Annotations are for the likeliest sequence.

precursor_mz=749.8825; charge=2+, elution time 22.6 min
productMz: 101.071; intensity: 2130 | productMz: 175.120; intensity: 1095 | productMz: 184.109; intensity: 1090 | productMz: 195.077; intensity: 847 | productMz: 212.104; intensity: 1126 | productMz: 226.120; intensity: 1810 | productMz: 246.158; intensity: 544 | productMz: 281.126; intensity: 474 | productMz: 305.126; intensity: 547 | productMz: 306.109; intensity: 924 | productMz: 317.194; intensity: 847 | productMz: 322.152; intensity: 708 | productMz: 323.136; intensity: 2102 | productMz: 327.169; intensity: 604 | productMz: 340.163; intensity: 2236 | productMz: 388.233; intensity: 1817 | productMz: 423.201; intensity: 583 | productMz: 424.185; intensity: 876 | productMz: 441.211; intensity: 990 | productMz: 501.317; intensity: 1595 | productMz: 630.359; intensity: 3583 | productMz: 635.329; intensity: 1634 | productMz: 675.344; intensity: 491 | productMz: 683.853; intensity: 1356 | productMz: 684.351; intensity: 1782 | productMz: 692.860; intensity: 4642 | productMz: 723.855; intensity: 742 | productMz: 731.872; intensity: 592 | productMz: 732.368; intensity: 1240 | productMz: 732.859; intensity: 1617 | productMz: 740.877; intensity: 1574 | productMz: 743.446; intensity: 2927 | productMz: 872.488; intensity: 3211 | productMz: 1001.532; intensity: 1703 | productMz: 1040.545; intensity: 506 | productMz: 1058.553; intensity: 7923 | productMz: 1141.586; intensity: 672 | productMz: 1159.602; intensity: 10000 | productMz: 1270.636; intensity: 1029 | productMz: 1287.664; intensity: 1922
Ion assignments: imm(Q) 101.071, y1 175.120, a2 184.109, b2-17 195.077, b2 212.104, internal PQ 226.120, y2 246.158, y3 317.194, b3-18 322.152, b3-17 323.136, internal PQT 327.169, b3 340.163, y4 388.233, b4-18 423.201, b4-17 424.185, b4 441.211, y5 501.317, y6 630.359, y12-18(2+) 635.329, y13-18(2+) 683.853, y13-17(2+) 684.351, y13(2+) 692.860, precursor-18(2+) 740.877, y7 743.446, y8 872.488, y9 1001.532, y10-18 1040.545, y10 1058.553, y11-18 1141.586, y11 1159.602, y12-17 1270.636, y12 1287.664
Call: NPQTGEEIEIAAAR (very strong)
Modifications: none | Chemical formula: C62H103N19O24 | Monoisotopic mass: 1497.7423 Da | Intensity explained: 91% | Bonds covered: 13 of 13 | Residues whose order the peaks leave open: none

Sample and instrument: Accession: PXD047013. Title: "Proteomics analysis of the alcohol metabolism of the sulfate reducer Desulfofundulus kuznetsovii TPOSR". Derived from Desulfofundulus sp. TPOSR. Experimental condition: strain: TPOSR (DSM 110707); genome: GCF_011393055.1; material: cells; treatment: lactate (20 mM) as electron donor; time: mid-exponential phase. Enzyme used for proteolysis: trypsin. Instrument: Orbitrap Exploris 480 (fragmentation by HCD).